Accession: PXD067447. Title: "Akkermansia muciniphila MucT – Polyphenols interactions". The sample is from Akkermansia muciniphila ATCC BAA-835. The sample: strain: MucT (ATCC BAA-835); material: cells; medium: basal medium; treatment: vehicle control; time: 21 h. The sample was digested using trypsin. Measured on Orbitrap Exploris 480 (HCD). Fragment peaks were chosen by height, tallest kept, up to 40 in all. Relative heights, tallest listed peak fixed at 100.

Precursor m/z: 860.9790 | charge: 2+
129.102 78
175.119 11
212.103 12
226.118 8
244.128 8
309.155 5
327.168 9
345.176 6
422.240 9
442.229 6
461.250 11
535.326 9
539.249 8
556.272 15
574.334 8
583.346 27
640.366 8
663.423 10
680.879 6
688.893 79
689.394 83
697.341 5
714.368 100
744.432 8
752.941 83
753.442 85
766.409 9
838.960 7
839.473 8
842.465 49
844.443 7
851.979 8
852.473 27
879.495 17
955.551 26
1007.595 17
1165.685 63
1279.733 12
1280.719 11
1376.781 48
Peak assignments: 175.119: y1, 714.368: y5, 842.465: y6, 955.551: y7, 1165.685: y9, 583.346: y9++, 1279.733: y10, 640.366: y10++, 1376.781: y11, 688.893: y11++, 752.941: y12++, 345.176: b3, 442.229: b4, 556.272: b5, 766.409: b7, 879.495: b8, 1007.595: b9, 697.341: y5-NH3, 744.432: y12-NH3++, 327.168: b3-H2O, 539.249: b5-NH3, 851.979: parent-H2O++, 852.473: parent-NH3++, 212.103: int. PN, 244.128: int. DK, 309.155: int. PNP, 422.240: int. PNPL, 535.326: int. PNPLL, 663.423: int. PNPLLK, 689.394: y11++ M+1, 753.442: y12++ M+1
Hits: {"TDKPNPLLKPWQQR": 0.99}
Molecular formula: C78H125N23O21 | Mass error: +0.8 ppm | Backbone bonds with an ion: 8 of 13 | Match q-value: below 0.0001 | Protein match: Uncharacterized protein (Amuc_0364, B2UMZ7) | Neutral mass: 1719.943 Da | Residues the ladder does not order: T1-D2, P6-L7, P10-Q13